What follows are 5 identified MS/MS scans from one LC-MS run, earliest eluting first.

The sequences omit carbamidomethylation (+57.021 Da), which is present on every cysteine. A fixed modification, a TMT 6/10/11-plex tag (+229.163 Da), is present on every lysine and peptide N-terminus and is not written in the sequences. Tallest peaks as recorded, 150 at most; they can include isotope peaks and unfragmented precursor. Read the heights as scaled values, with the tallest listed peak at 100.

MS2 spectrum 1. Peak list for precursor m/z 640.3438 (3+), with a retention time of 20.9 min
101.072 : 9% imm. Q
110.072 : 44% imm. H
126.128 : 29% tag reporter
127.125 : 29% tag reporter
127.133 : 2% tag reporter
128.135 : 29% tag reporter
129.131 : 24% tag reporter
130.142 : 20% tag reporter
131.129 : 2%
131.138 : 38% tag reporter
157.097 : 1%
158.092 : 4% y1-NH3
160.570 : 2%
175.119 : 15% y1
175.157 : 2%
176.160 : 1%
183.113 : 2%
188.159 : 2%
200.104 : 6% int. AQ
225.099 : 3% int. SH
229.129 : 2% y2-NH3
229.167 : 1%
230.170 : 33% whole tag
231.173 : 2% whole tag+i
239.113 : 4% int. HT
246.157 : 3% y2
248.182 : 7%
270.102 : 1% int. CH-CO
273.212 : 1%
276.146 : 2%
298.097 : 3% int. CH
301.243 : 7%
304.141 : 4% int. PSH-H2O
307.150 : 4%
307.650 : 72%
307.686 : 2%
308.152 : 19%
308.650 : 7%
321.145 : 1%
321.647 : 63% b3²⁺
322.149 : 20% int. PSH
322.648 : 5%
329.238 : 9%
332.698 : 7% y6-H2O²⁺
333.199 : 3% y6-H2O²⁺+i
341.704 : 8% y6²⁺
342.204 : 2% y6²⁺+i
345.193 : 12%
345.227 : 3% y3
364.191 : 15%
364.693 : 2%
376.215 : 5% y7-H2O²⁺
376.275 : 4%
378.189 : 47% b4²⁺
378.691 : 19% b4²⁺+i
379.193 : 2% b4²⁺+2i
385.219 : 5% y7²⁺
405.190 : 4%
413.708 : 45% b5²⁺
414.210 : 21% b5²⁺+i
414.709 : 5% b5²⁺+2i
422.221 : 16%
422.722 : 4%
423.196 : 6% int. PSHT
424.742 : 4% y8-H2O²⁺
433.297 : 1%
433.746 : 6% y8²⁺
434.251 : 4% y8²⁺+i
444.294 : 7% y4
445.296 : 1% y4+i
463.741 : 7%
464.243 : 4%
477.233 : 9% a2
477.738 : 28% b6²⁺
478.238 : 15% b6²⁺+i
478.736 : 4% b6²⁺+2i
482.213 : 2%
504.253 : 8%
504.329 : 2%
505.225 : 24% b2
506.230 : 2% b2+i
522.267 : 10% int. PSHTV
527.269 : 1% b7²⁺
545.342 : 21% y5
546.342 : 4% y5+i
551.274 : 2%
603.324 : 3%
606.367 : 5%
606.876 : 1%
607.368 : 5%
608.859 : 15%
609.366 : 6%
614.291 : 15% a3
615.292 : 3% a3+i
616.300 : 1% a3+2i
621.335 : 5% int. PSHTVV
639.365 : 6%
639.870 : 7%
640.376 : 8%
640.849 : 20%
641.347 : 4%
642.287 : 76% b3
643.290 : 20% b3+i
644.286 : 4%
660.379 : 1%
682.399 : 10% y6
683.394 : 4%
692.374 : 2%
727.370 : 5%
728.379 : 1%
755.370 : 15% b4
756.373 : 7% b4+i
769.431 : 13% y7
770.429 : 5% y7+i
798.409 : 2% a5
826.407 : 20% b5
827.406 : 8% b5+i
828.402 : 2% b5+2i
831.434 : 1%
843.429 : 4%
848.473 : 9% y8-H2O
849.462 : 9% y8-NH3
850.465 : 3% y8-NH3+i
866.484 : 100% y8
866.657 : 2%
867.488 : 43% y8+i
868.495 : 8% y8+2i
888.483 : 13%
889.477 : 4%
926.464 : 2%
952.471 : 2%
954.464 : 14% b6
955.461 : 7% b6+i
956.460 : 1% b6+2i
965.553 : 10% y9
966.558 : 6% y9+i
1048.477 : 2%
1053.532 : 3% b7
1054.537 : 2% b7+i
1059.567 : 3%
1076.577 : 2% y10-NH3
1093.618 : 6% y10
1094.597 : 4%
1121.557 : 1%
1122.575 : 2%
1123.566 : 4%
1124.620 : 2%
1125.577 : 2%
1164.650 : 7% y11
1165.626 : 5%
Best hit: DCHLAQVPSHTVVAR
Match probability: 99%
Alternatives: nothing close
Protein match: Serotransferrin (TF, P02787); Location: 259-273; Species: Homo sapiens

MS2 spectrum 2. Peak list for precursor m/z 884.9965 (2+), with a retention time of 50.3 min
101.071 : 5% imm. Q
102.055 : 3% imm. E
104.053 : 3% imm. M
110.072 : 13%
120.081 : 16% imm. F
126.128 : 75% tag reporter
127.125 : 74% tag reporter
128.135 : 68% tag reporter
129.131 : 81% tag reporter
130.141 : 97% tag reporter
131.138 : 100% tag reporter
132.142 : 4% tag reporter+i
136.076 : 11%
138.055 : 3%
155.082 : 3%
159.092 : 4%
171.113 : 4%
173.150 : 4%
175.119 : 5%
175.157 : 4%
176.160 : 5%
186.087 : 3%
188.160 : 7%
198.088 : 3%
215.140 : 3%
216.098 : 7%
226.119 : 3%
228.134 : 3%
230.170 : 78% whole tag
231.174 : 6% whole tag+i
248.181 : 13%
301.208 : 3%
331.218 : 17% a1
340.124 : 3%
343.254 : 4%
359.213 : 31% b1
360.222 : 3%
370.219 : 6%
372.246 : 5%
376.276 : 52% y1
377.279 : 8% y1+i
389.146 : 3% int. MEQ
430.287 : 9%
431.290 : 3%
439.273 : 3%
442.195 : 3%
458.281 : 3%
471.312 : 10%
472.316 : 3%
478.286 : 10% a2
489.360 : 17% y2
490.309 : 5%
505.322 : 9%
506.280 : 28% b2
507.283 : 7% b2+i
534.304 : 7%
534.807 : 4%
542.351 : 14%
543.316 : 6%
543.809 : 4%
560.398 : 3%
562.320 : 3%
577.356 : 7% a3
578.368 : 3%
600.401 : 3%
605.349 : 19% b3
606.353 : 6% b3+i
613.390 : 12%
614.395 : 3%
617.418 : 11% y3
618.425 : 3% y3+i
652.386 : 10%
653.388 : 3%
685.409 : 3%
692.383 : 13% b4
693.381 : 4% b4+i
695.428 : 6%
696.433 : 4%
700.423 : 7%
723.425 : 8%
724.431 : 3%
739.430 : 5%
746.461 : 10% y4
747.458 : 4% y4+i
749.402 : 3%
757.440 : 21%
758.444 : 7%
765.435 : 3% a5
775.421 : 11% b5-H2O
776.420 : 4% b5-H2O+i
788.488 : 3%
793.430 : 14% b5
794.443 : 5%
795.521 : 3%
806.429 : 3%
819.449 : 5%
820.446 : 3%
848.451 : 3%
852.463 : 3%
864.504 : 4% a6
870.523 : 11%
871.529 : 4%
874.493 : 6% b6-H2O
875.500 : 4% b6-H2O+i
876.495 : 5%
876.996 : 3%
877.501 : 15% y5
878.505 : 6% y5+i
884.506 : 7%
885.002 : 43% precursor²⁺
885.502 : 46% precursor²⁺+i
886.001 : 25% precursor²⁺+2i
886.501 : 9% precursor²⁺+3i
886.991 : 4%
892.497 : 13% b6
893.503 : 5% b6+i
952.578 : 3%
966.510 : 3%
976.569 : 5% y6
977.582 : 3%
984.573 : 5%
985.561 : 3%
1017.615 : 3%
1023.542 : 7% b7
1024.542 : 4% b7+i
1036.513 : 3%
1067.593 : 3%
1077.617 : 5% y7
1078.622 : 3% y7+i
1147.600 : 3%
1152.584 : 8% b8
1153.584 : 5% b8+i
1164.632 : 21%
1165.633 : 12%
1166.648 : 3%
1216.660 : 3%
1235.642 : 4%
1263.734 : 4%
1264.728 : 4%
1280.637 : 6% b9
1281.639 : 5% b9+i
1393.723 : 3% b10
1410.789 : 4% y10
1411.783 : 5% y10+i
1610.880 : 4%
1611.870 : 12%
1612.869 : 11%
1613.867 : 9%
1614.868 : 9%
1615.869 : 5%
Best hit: EFVSTVMEQLK
Match probability: 99%
Alternatives: nothing close
Protein match: Integrin alpha-M (ITGAM, P11215); Location: 171-181; Species: Homo sapiens

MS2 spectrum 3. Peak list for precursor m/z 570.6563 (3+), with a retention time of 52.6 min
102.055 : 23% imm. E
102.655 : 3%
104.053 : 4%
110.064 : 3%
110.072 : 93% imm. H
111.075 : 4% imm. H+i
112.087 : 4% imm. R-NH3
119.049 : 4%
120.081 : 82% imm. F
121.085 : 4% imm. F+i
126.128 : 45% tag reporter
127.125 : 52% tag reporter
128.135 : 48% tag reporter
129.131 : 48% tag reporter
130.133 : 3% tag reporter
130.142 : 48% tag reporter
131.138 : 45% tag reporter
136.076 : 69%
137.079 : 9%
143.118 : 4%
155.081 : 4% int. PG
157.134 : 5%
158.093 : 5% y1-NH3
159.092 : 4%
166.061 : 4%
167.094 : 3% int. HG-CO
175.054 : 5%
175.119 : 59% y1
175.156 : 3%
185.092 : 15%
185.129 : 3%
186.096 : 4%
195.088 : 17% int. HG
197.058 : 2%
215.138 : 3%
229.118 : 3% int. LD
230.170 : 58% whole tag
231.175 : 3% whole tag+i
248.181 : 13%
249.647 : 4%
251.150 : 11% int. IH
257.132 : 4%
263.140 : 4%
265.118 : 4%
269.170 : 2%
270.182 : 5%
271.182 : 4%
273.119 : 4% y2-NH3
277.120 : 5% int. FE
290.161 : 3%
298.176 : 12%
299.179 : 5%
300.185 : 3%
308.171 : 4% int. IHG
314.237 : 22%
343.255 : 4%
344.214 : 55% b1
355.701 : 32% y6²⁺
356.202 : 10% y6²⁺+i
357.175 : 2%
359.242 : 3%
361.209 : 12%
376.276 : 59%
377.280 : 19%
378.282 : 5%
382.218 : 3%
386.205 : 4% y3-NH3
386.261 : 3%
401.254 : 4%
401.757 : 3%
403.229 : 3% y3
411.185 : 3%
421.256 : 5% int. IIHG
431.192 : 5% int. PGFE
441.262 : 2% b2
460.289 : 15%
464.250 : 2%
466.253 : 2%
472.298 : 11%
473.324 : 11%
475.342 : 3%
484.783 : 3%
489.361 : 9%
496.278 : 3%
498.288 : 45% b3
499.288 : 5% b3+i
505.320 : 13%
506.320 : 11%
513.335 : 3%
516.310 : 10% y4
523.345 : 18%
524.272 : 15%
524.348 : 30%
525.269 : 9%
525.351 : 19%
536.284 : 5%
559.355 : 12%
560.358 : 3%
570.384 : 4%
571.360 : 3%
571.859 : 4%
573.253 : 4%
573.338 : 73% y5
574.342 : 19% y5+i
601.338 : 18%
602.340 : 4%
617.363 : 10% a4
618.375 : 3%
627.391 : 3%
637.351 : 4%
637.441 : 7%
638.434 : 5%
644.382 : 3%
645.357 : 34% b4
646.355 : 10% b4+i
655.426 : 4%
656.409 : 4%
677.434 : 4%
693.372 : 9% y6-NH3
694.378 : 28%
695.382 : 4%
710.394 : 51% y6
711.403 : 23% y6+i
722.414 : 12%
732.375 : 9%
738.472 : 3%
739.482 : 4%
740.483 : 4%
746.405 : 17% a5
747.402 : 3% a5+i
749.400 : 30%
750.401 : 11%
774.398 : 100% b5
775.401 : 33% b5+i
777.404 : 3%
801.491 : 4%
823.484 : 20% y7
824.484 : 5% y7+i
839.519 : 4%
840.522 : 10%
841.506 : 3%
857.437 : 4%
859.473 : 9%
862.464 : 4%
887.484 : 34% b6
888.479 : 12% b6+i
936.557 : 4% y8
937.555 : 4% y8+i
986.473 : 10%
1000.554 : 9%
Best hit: NPGFEIIHGLLDR
Match probability: 99%
Alternatives: nothing close
Protein match: Phenylalanine--tRNA ligase beta subunit (FARSB, Q9NSD9); Location: 505-517; Species: Homo sapiens

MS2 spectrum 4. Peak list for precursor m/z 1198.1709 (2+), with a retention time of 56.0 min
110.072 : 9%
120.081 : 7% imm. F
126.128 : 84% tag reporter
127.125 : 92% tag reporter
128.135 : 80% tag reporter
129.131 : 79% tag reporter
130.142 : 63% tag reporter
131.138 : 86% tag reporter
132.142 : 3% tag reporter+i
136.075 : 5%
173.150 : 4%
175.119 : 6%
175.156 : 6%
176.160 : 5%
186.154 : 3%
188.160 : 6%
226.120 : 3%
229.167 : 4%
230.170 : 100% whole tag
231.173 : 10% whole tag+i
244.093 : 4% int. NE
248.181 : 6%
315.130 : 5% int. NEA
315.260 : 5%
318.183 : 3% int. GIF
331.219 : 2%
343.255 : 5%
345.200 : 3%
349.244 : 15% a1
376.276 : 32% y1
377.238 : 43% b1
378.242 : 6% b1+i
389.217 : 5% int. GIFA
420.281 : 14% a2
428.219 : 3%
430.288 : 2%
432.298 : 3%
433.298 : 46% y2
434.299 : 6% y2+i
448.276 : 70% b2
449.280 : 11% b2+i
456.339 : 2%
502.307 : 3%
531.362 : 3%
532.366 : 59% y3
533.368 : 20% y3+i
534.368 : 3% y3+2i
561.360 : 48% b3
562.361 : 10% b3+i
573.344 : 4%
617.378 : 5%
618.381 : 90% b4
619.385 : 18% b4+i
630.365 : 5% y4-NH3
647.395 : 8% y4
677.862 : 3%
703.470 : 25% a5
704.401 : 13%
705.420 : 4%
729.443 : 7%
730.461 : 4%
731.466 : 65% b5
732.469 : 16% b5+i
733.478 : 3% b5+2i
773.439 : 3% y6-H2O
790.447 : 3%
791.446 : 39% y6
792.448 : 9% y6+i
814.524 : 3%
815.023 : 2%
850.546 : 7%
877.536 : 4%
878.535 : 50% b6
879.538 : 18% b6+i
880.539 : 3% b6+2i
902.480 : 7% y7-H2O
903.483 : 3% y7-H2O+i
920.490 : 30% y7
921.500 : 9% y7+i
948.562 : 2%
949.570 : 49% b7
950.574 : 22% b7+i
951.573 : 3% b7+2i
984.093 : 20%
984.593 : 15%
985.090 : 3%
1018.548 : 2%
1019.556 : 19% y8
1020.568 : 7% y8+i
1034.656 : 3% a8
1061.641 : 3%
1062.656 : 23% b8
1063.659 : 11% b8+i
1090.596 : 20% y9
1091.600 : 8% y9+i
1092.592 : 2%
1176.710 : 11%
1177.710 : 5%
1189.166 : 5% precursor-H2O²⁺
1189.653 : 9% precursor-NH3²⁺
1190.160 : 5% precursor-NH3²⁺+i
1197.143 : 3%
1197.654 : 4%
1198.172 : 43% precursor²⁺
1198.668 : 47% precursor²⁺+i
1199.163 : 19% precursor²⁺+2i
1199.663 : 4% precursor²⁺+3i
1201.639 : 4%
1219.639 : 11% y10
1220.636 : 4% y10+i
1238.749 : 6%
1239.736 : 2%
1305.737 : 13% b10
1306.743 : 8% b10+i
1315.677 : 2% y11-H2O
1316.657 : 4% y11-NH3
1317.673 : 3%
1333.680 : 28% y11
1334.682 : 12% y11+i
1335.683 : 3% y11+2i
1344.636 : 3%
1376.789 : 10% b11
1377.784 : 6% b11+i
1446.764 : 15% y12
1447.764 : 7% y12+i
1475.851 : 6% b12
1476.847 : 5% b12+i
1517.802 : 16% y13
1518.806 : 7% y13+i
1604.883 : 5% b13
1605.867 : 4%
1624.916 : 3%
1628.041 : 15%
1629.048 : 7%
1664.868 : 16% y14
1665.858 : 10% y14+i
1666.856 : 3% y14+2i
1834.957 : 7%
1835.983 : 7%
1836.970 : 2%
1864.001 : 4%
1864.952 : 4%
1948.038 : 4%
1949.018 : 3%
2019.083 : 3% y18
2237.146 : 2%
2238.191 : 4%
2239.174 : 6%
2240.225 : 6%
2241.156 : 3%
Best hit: FALGIFAINEAVESGDVGK
Match probability: 99%
Alternatives: nothing close
Protein match: Ras GTPase-activating-like protein IQGAP1 (IQGAP1, P46940); Location: 623-641; Species: Homo sapiens

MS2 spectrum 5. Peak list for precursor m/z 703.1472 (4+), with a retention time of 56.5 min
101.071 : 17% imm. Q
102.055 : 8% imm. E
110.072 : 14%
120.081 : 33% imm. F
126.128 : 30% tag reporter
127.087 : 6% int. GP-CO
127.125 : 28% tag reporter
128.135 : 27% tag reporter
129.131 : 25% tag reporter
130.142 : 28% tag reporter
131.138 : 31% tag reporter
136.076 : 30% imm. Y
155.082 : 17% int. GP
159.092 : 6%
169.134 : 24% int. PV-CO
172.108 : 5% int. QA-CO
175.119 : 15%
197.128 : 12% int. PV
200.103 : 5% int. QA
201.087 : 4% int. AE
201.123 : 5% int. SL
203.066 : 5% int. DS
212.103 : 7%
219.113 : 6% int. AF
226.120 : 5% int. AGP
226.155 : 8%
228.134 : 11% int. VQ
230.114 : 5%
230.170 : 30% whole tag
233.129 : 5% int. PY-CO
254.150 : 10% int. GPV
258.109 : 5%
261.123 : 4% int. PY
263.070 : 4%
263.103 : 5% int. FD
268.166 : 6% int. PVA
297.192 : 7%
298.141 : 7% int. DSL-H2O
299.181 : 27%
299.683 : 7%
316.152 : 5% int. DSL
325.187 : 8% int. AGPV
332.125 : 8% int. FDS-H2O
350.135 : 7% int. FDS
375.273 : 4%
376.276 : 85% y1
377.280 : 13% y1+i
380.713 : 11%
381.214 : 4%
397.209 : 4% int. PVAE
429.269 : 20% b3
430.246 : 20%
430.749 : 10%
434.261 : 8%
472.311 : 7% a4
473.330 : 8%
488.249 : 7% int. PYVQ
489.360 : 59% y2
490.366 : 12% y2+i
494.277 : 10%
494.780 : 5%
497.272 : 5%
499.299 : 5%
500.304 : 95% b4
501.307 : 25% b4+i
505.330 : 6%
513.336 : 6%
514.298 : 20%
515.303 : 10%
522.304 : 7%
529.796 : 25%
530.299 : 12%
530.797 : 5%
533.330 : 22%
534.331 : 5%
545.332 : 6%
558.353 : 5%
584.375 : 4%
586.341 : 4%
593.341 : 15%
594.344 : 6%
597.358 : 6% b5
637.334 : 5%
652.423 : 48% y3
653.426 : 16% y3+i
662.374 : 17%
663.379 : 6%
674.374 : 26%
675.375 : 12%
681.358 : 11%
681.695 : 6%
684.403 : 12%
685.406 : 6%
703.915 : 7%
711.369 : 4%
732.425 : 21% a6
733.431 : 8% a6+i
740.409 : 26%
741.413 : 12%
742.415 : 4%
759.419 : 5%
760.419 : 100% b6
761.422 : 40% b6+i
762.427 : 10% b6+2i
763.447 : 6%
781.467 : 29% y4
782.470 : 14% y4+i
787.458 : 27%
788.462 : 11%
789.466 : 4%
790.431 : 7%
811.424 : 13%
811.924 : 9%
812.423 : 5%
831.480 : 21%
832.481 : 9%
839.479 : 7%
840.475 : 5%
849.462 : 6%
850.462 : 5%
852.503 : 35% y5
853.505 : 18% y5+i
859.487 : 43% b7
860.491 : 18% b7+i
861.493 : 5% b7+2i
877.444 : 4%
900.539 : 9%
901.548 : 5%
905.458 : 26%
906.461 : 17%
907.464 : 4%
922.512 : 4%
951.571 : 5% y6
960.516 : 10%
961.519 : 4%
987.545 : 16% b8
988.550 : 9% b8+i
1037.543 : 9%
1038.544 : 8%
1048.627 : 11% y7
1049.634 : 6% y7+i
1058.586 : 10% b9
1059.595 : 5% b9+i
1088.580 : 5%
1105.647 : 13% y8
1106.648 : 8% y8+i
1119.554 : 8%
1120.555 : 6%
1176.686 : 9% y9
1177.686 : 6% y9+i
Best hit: AGAAPYVQAFDSLLAGPVAEYLK
Match probability: 99%
Alternatives: nothing close
Protein match: Adenylyl cyclase-associated protein 1 (CAP1, Q01518); Location: 38-60; Species: Homo sapiens

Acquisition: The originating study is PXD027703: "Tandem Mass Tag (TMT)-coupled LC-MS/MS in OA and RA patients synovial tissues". The sample was obtained from Homo sapiens. Synovial tissue lysed in SDT buffer (SDS, Tris, DTT), trypsin digestion, TMT labelling, high pH reversed-phase fractionation into fractions, LC-MS/MS on Q Exactive. Recorded for this sample: run type: fraction series; material: synovial tissue; mixed groups: rheumatoid arthritis pools and osteoarthritis pools; extract: high pH reversed-phase peptide fraction. Protein cleavage by trypsin. MS2 spectra: HCD, acquired on Q Exactive.